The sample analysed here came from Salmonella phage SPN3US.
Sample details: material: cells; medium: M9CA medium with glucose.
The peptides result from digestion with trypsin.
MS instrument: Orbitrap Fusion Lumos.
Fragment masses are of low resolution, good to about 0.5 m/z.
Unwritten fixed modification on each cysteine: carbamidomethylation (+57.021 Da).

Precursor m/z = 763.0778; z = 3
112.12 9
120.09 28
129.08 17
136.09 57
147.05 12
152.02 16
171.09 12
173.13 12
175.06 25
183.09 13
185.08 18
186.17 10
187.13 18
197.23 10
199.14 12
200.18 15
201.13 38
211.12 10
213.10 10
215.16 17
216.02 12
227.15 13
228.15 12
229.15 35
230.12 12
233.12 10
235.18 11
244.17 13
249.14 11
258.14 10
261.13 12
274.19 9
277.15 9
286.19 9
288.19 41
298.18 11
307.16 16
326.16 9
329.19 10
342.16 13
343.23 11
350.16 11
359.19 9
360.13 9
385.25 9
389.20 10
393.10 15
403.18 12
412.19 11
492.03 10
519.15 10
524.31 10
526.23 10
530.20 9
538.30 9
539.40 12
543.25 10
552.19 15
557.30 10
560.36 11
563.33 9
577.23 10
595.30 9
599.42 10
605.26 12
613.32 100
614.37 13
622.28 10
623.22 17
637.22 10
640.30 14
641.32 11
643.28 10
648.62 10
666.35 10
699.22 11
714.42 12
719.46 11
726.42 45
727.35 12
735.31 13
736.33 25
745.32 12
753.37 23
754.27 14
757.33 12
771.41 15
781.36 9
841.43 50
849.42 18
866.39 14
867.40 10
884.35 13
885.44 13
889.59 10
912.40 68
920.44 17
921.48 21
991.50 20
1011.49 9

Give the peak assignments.
175.06 = y1+ +R | 288.19 = y2+ +L | 403.18 = y3+ +D | 613.32 = y5+ +PI | 726.42 = y6+ +I | 841.43 = y7+ +D | 912.40 = y8+ +A | 1011.49 = y9+ +V | 563.33 = y10++ +N | 229.15 = b2+ +DL | 342.16 = b3+ +I | 557.30 = b5+ +NT | 771.41 = b7+ +TL | 781.36 = b14++ | 595.30 = y5-H2O+ | 211.12 = b2-H2O+ | 640.30 = b6-H2O+ | 753.37 = b7-H2O+ | 201.13 = a2+ | 136.09 = immonium Y | 614.37 = y5+ M+1 | 727.35 = y6+ M+1 | 754.27 = b7-H2O+ M+1

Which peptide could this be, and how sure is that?
DLINTTLIYDNVADIPIDLR - 99%

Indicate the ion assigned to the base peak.
You are looking at y5+ at m/z 613.32, which corresponds to the last 5 residues (PIDLR), charge 1+.

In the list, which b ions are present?
b2, b3, b5, b7 and b14.